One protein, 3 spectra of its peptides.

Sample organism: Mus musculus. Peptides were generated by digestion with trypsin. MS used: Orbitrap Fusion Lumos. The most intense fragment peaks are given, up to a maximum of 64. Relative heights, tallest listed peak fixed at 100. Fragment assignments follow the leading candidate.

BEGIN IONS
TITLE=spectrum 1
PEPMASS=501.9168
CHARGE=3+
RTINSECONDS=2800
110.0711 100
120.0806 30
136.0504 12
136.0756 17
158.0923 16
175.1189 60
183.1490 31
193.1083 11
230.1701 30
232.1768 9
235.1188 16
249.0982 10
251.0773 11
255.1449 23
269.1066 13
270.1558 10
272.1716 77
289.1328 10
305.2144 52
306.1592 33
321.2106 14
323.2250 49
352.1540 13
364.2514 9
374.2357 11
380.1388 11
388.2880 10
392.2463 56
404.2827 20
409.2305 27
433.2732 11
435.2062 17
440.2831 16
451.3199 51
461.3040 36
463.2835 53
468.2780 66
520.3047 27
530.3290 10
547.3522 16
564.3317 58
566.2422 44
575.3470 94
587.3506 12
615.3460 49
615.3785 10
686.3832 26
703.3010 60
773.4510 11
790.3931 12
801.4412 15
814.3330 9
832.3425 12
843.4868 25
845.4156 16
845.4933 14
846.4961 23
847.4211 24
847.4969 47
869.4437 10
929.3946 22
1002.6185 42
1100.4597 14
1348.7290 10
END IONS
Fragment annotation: 175.1189: y(1), 306.1592: y(2), 435.2062: y(3), 566.2422: y(4), 703.3010: y(5), 352.1540: y(5)²⁺, 832.3425: y(6), 929.3946: y(7), 1100.4597: y(9), 404.2827: b(1), 461.3040: b(2), 575.3470: b(3), 801.4412: b(5), 158.0923: y(1)-NH3, 289.1328: y(2)-NH3, 814.3330: y(6)-H2O, 547.3522: a(3), 773.4510: a(5), 110.0711: immonium H, 305.2144: tag ion
Sequences that fit:
#1 [TMTpro]-VGNPEHMEMR [near certain, 99%]

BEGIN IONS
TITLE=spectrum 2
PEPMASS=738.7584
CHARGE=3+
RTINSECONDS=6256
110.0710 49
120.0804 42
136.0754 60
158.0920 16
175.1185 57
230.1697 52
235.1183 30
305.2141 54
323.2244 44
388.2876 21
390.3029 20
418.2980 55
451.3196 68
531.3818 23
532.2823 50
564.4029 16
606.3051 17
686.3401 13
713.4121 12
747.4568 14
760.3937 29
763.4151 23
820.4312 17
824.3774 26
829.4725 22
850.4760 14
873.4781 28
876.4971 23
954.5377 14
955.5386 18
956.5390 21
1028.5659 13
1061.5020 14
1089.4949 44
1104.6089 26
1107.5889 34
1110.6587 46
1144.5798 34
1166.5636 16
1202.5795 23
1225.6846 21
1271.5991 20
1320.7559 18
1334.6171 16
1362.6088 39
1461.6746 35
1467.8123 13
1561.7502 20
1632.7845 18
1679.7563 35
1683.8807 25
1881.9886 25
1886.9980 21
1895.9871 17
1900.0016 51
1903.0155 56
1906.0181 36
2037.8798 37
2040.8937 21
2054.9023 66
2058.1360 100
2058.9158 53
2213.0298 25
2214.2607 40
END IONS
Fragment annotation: 175.1185: y(1), 1110.6587: y(6), 1225.6846: y(7), 1467.8123: y(9), 1683.8807: y(11), 418.2980: b(1), 531.3818: b(2), 747.4568: b(4), 876.4971: b(5), 1104.6089: b(7), 158.0920: y(1)-NH3, 1320.7559: y(8)-H2O, 390.3029: a(1), 2214.2607: p, 120.0804: immonium F, 305.2141: tag ion
Sequences that fit:
#1 [TMTpro]-LLSEELDLEFNK[TMTpro]R [near certain, 99%]

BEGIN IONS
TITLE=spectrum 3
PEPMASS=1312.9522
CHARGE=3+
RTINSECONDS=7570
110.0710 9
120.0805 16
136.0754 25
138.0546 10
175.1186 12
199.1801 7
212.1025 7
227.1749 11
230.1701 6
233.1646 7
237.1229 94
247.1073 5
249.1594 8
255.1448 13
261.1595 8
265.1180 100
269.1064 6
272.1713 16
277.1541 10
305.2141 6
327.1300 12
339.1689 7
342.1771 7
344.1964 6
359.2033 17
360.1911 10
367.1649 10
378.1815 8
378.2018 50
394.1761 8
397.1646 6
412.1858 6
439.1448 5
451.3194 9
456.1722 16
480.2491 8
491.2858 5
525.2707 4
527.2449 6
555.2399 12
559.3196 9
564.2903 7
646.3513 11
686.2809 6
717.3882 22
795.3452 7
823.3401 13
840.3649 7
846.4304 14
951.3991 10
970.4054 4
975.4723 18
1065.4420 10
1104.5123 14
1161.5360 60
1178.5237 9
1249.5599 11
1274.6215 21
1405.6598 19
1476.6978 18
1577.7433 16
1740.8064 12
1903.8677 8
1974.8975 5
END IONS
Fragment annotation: 175.1186: y(1), 272.1713: y(2), 359.2033: y(3), 559.3196: y(5), 646.3513: y(6), 717.3882: y(7), 846.4304: y(8), 975.4723: y(9), 1104.5123: y(10), 1161.5360: y(11), 1274.6215: y(12), 1405.6598: y(13), 1476.6978: y(14), 1577.7433: y(15), 1740.8064: y(16), 1903.8677: y(17), 1974.8975: y(18), 265.1180: b(2), 378.2018: b(3), 491.2858: b(4), 255.1448: y(2)-NH3, 342.1771: y(3)-NH3, 247.1073: b(2)-H2O, 360.1911: b(3)-H2O, 237.1229: a(2), 199.1801: int LL-CO, 212.1025: int PN, 227.1749: int LL, 233.1646: int LF-CO, 249.1594: int YL-CO, 261.1595: int LF, 269.1064: int MH, 277.1541: int YL, 327.1300: int PND, 397.1646: int MHQ, 456.1722: int PNDE, 555.2399: int PNDEV, 686.2809: int PNDEVM, 110.0710: immonium H, 120.0805: immonium F, 136.0754: immonium Y
Sequences that fit:
#1 TYLLFFPNDEVMHQNLAYYTAMLGEEEASSISPR [near certain, 99%]

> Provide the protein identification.
Prolyl 3-hydroxylase 1 (P3h1, Q3V1T4).

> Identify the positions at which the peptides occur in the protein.
LLSEELDLEFNKR (134-146), VGNPEHMEMR (174-183), TYLLFFPNDEVMHQNLAYYTAMLGEEEASSISPR (329-362).

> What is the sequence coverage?
8% of the sequence (57 out of 739 residues).